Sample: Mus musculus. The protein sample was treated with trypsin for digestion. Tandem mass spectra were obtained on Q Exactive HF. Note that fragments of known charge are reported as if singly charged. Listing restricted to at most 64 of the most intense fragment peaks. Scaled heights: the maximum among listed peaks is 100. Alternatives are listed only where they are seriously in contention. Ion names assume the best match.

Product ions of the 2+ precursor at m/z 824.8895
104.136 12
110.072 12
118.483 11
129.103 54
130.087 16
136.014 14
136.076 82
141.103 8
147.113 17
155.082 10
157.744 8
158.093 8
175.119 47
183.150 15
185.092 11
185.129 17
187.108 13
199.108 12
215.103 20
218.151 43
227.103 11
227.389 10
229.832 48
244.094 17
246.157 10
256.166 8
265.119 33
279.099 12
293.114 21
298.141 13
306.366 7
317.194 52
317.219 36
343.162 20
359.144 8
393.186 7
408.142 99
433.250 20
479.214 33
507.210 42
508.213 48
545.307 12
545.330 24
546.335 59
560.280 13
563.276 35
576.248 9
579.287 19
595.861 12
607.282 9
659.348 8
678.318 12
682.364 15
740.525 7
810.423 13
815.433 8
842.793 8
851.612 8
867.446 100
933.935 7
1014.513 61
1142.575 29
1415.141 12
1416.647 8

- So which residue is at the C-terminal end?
  Arginine (R)

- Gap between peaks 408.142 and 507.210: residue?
  Here the gap is 99.068, a match for valine (V) with its residue mass of 99.068.

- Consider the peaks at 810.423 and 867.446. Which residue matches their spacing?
  The peaks are 57.023 apart, matching glycine (G) with residue mass 57.021.

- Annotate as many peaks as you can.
  175.119 -> y1 +R, 246.157 -> y2 +A, 317.194 -> y3 +A, 545.307 -> y5 +LD, 682.364 -> y6 +H, 810.423 -> y7 +Q, 867.446 -> y8 +G, 1014.513 -> y9 +F, 1142.575 -> y10 +Q, 293.114 -> b2 +YE, 408.142 -> b3 +D, 507.210 -> b4 +V, 158.093 -> y1-NH3, 563.276 -> y10-NH3 2+, 265.119 -> a2, 479.214 -> a4, 187.108 -> DV-CO internal, 215.103 -> DV internal, 343.162 -> DVQ internal, 110.072 -> Imm-H, 136.076 -> Imm-Y

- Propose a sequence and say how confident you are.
  YEDVQFGQHLDAAR [0.99]

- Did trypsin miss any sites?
  No, none.

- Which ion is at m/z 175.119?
  The ion observed at m/z 175.119 is y1. It represents the last residue (R), charge 1+.

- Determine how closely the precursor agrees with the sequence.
  theoretical_mz=824.8893; error=+0.2 ppm.